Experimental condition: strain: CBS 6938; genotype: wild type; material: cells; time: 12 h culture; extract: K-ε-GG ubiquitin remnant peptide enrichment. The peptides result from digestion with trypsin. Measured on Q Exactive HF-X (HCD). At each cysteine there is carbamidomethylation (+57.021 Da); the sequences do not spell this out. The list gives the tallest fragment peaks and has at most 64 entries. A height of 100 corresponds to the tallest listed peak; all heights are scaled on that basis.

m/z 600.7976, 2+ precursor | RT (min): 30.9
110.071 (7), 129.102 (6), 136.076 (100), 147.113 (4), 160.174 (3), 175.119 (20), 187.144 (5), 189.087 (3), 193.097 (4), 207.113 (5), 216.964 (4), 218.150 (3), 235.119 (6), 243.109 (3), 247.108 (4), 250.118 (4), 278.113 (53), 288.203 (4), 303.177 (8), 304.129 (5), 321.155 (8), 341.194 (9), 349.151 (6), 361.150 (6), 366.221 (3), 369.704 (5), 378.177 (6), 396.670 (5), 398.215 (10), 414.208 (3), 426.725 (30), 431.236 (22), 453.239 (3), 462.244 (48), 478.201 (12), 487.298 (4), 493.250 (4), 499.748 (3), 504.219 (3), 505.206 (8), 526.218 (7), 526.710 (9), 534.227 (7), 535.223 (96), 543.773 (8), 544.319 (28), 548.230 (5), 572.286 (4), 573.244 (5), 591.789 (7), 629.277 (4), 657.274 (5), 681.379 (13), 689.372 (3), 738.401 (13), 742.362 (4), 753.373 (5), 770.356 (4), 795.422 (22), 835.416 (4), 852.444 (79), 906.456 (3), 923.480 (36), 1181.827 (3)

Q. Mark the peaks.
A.
175.119	y1 +R
303.177	y2 +Q
431.236	y3 +Q
544.319	y4 +L
681.379	y5 +H
738.401	y6 +G
369.704	y6++
795.422	y7 +G
398.215	y7++
852.444	y8 +G
426.725	y8++
923.480	y9 +A
462.244	y9++
543.773	y10++ +Y
572.286	y11++ +G
278.113	b3 +GGY
349.151	b4 +A
657.274	b8
770.356	b9 +L
414.208	y3-NH3
835.416	y8-NH3
906.456	y9-NH3
250.118	a3
321.155	a4
629.277	a8
742.362	a9
591.789	prec-H2O++
243.109	AGGG internal
110.071	imm(H)
136.076	imm(Y)

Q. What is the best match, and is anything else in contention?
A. GGYAGGGHLQQR
Match probability: 99%